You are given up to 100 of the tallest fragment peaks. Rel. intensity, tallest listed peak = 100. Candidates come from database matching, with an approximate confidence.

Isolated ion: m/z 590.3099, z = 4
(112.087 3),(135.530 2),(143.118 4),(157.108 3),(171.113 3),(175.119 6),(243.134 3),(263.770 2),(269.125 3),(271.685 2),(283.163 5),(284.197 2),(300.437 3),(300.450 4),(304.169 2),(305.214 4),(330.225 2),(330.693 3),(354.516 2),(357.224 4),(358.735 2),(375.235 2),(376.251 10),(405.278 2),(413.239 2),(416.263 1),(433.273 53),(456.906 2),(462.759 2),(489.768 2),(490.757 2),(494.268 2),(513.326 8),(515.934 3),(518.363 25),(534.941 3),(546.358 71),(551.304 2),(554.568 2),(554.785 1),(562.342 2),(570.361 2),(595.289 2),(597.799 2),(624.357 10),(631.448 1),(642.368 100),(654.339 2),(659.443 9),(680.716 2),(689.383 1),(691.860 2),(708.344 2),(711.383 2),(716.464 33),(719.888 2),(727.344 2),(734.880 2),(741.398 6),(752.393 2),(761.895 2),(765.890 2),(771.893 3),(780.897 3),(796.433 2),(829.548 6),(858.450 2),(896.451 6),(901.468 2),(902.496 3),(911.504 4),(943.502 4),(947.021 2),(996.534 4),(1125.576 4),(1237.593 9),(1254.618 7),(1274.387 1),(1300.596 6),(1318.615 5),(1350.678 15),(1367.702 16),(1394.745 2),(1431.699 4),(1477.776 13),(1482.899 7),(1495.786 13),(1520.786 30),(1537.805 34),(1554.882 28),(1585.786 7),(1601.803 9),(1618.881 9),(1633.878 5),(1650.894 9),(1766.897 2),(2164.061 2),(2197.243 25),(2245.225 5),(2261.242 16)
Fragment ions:
175.119,y1
376.251,b1
433.273,b2
546.358,b3
659.443,b4
716.464,b5
829.548,b6
1618.881,b12
157.108,y1-H2O
357.224,y3-H3PO4
513.326,y4-H3PO4
642.368,y5-H3PO4
595.289,y9-H3PO4++
1318.615,y10-H3PO4
1431.699,y11-H3PO4
1601.803,y13-H3PO4
1554.882,b12-CH4SO
405.278,a2
518.363,a3
631.448,a4
143.118,int GL-CO
171.113,int GL
243.134,int LE
284.197,int GLL
413.239,int GLLE
112.087,imm. R-NH3
305.214,whole tag
Peptide matches:
1) (tmtpro)-AGLLGLLEEM(ox)RDERLS(ph)R	99%
Modifications: a TMTpro tag on the N-terminus, oxidation on M10 and phosphorylation on S16
Formula: C90[13C]7H170N27[15N]2O34PS
Theoretical neutral mass: 2357.2099 Da
Cleavages seen: 8 of 16
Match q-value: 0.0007
Precursor neutral mass: 2357.210 Da

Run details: This sample is of Homo sapiens origin. The sample: material: left ventricular myocardium. enzyme=trypsin. Mass spectrometer: Q Exactive HF-X. Charge deconvolution was applied to those fragments whose charge was readable.